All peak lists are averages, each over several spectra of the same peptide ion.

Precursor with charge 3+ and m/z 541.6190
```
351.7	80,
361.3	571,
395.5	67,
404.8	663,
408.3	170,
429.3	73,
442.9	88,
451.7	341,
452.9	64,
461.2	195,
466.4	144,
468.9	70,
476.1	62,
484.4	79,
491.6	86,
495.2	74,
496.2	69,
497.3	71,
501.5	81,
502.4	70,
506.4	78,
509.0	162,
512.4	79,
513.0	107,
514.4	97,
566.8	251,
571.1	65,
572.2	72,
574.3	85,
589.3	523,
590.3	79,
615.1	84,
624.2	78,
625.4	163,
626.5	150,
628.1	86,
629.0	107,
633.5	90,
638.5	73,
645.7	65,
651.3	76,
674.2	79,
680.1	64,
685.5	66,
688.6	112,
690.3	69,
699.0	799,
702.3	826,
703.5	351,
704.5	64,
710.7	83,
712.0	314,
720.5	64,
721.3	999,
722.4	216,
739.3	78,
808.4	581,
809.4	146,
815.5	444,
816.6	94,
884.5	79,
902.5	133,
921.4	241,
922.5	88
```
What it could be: {"AEFQIIISPEYQGK": "confident"}
PTMs: none
Elemental formula: C75H115N17O23
Theoretical neutral mass: 1621.8352 Da
Bond coverage: 9 of 13
Protein's organism: Escherichia coli
Peak labels: 361.3 is y6++ | 404.8 is y7++ | 408.3 is b7++ | 442.9 is b8-H2O++ | 451.7 is b8++ | 461.2 is y8++ | 495.2 is y4 | 574.3 is y10++ | 589.3 is b5 | 590.3 is b5 isotope | 638.5 is y11++ | 702.3 is b6 | 710.7 is b12++ | 712.0 is y12++ | 721.3 is y6 | 722.4 is y6 isotope | 808.4 is y7 | 809.4 is y7 isotope | 815.5 is b7 | 816.6 is b7 isotope | 884.5 is b8-H2O | 902.5 is b8 | 921.4 is y8 | 922.5 is y8 isotope

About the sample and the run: Taxonomy: Escherichia coli. Fragmented by CID. Fragment m/z values are accurate only to about 0.5.